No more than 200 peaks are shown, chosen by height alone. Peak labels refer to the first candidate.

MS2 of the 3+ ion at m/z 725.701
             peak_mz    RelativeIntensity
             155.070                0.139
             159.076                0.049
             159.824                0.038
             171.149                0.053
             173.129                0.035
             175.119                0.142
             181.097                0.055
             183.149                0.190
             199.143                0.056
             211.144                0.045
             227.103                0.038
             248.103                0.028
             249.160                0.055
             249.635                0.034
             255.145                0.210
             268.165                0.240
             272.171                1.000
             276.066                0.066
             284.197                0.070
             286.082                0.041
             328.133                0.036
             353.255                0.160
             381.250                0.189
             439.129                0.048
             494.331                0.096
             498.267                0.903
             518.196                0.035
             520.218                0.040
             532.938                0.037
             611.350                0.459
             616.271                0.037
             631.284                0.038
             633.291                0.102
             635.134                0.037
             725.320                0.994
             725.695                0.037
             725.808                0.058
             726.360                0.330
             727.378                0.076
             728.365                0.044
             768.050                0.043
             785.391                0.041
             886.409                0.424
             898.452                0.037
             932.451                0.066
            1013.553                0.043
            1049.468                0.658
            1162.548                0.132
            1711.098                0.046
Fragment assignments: 272.171 -> y2, 498.267 -> y4, 1049.468 -> y8, 611.350 -> y5, 886.409 -> y7, 268.165 -> int. PIG, 255.145 -> y2-NH3, 183.149 -> int. IP-CO, 381.250 -> int. IPIG, 175.119 -> y1, 1162.548 -> y9, 633.291 -> b6, 494.331 -> int. PIGLL, 284.197 -> int. IGL, 276.066 -> int. C(cam)D, 159.076 -> b2, 439.129 -> int. YC(cam)D, 211.144 -> int. IP, 1013.553 -> b10, 520.218 -> b5, 227.103 -> int. PE, 616.271 -> b6-NH3, 249.635 -> y4²⁺, 248.103 -> int. GW(kyn)
Possible peptides:
1. SAGW(kyn)NIPIGLLYC(cam)DLPEPR (0.85)
Elemental formula: C98H151N25O29S | Theoretical neutral mass: 2174.0830 Da | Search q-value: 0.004 | Order not fixed by the main ion series: S1-A2, G3-N5, P7-L10, C13-D14, P16-E17

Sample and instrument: Sample origin: Homo sapiens. Recorded for this sample: material: cerebrospinal fluid. The protein sample was treated with trypsin for digestion. Measured on Q Exactive. Processing: isotope clusters collapsed and converted to charge 1; other peaks left as measured.